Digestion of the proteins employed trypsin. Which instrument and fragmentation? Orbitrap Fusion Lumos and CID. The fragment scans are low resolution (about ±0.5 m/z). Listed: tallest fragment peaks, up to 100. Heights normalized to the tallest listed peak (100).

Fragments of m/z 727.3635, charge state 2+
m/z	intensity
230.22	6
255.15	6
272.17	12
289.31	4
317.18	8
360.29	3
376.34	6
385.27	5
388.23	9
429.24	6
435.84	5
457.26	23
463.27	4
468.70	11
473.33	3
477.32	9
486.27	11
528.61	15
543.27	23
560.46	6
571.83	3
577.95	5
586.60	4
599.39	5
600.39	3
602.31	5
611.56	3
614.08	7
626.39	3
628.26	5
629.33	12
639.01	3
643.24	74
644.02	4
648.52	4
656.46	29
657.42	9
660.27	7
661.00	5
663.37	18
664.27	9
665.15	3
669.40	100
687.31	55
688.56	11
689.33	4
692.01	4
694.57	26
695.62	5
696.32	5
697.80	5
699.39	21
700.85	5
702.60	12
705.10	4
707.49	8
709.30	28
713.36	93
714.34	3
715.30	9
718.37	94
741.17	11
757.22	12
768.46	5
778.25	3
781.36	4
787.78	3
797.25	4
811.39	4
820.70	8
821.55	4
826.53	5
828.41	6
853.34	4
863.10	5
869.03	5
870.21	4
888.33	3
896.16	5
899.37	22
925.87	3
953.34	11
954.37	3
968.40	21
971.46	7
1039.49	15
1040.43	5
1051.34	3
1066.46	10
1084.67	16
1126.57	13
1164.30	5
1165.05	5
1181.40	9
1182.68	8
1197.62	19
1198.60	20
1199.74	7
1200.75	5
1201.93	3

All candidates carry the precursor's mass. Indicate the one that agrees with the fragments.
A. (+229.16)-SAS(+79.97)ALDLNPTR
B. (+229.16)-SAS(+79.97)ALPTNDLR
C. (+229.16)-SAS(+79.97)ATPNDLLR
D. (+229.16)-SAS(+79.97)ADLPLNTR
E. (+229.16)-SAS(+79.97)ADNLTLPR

E
Number of matched b and y ions: 8 for A, 8 for B, 6 for C, 9 for D and 14 for E.

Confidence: high
Identified fragments: y2-NH3 (255.15) | y2 (272.17) | a1 (289.31) | b1 (317.18) | a2 (360.29) | y3 (385.27) | b2 (388.23) | b3-H3PO4 (457.26) | y4 (486.27) | y5 (599.39) | b4 (626.39) | b5-H3PO4 (643.24) | y6-NH3 (696.32) | y6 (713.36) | y6 isotope (714.34) | prec-H2O^2+ (718.37) | b5 (741.17) | b6-H3PO4 (757.22) | y7-NH3 (811.39) | y7 (828.41) | y8 (899.37) | b7 or y9-H3PO4 (968.40) | b8-H3PO4 (971.46) | y10-H3PO4 (1039.49) | y10-H3PO4 isotope (1040.43) | b8-H2O (1051.34) | y9 (1066.46) | b9-H3PO4 (1084.67) | b10-H3PO4 (1181.40) | b9 (1182.68)